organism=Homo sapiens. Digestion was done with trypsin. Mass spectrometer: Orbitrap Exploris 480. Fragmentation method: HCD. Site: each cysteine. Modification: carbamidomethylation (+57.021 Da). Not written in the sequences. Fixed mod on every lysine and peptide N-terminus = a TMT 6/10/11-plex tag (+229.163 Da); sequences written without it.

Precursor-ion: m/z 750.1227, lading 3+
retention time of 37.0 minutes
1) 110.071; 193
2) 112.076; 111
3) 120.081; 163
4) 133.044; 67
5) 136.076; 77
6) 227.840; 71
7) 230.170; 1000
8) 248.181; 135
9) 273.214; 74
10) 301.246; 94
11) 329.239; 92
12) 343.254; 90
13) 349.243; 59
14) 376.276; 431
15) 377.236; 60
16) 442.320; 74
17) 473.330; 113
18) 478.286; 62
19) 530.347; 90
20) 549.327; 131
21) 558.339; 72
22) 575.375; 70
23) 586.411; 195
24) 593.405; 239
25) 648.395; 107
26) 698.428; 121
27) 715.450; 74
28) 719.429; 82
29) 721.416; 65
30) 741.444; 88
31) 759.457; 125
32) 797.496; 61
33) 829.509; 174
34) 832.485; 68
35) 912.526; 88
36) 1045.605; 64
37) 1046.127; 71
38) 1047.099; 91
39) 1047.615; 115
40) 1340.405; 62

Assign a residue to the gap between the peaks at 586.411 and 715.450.
The peaks are 129.039 apart, matching glutamate (E) with residue mass 129.043.

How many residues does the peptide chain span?
The peptide has 14 residues.

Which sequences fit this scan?
#1 FTAVAQTDLKEPLK, probability 99%

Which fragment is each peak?
120.081 (immonium F); 230.170 (whole tag); 349.243 (a1+); 376.276 (y1+); 377.236 (b1+); 478.286 (b2+); 549.327 (b3+); 586.411 (y3+); 593.405 (y6++); 648.395 (b4+); 698.428 (y4-NH3+); 715.450 (y4+); 719.429 (b5+)

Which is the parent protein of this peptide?
Glia-derived nexin (SERPINE2, P07093), residues 296 to 309.